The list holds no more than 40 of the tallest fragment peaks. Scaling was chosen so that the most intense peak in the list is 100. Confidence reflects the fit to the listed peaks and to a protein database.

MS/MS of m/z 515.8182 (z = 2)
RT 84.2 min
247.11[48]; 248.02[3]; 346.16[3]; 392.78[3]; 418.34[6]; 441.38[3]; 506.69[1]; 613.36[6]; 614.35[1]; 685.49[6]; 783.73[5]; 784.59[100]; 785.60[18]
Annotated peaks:
| m/z | ion |
|---|---|
| 247.11 | y2 |
| 346.16 | y3 |
| 613.36 | y6 |
| 418.34 | b1 |
| 685.49 | b4 |
| 784.59 | b5 |
| 441.38 | y4-18 |
| 614.35 | y6+i |
| 785.60 | b5+i |
Leading candidate: [TMTpro]-IPGIVPM
Posterior probability: 0.98
Formula: C42[13C]7H84N8[15N]2O11S | Monoisotopic mass: 1029.6217 Da | Matched intensity: 94% | Bond coverage: 3 of 6 | Protein: Retinol-binding protein 3 (RBP3, P10745) | Taxon: Homo sapiens | Observed mass: 1029.622 Da | Stretches of unproven order: P2-I4, P6-M7

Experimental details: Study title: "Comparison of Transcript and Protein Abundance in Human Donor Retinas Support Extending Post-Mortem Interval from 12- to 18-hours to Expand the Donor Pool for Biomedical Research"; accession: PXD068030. Derived from Homo sapiens. Retina punches were lysed in SDS/TEAB by bead beating and sonication, then S-Trap trypsin digested and TMTpro 16-plex labelled. The mixture was split into 20 online high-pH fractions, then run on low-pH 140-min RP LC on an Orbitrap Eclipse with SPS-MS3. The sample: material: retina (macular punch inferior to fovea); mixed in multiplex: post-mortem interval 12 h and 18 h, 7 donors; fraction: high pH fraction 29% acetonitrile. The proteins underwent trypsin digestion. Peptides were fragmented with CID and the spectra were recorded on Orbitrap Eclipse. Fragment tolerance: 0.5 m/z.